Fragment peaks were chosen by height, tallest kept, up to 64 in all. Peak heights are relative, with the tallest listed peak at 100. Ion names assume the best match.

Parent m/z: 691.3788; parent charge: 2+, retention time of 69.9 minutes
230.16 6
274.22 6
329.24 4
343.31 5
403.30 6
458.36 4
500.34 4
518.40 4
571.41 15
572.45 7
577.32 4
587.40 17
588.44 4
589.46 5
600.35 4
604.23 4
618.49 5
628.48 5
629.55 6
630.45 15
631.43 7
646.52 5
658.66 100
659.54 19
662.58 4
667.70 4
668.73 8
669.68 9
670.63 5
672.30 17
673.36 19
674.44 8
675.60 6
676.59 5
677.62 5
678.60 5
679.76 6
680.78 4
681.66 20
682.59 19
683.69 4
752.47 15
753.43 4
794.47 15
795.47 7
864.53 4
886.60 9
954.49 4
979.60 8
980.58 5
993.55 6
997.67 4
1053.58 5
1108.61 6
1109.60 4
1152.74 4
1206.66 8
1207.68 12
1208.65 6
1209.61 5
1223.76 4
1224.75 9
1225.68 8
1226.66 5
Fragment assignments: 518.40: y4 | 589.46: y5 +A | 752.47: y6 +Y | 954.49: y8 +SD | 1053.58: y9 +V | 329.24: b1 +(+229.16)-V | 630.45: b4 +VSD | 864.53: b6 +YA | 993.55: b7 +E | 1207.68: b9 +IT | 500.34: y4-H2O | 571.41: y5-H2O | 631.43: b4 isotope | 753.43: y6 isotope | 1208.65: b9 isotope
Interpretation: (+229.16)-VVSDYAEITR
Est. probability: 99%
Calculated monoisotopic mass: 1380.7452 Da; Error: -1.5 ppm; Intensity explained: 19%; Bond coverage: 7 of 9; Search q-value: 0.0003; Observed mass: 1380.743 Da

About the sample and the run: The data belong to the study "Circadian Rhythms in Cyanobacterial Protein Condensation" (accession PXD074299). Species sampled: Synechococcus elongatus PCC 7942 = FACHB-805. The sample was digested using trypsin. Recorded with CID fragmentation (instrument: Orbitrap Fusion Lumos). Fragment tolerance: 0.5 m/z.